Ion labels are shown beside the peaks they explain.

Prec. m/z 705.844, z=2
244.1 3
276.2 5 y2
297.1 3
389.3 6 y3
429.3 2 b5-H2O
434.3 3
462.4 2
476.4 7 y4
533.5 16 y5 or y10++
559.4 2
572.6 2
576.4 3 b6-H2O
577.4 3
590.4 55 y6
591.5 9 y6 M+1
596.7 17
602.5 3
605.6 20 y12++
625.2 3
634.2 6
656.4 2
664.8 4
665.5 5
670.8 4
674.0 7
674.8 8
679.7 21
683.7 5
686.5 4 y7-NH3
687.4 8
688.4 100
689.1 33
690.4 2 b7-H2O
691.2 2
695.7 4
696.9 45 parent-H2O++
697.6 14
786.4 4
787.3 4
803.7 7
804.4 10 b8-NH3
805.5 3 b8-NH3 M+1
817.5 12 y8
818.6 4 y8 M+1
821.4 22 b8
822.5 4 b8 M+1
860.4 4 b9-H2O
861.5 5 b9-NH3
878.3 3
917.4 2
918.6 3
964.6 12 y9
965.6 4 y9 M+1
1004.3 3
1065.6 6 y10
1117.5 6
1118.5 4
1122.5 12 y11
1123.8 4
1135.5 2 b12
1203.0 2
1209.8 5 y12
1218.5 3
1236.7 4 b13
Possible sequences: {"[Carbamidomethyl]-SGSGTM[Oxidation]NLGGSLTR": "more likely than not"}

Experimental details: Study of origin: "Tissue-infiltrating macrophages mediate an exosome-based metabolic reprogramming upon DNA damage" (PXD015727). Sampled organism(s): Mus musculus. The study asks how persistent DNA damage in macrophages lacking the ERCC1-XPF repair endonuclease drives extracellular vesicle secretion and systemic metabolic changes. For proteomics, conditioned serum-free media from Ercc1-deficient (Er1F/-) and control (Er1F/+) bone marrow-derived macrophages were separated by SDS-PAGE. Each lane was cut into gel slices and analysed by label-free LC-MS/MS. Experimental condition: run type: fraction series; material: bone marrow-derived macrophage conditioned medium; medium: serum-free medium; time: 24 hours culture; extract: SDS-PAGE gel slices, in-gel trypsin digest. Peptides were produced with trypsin as the protease. Instrument of acquisition: LTQ Orbitrap. The fragment scans are low resolution (about ±0.5 m/z).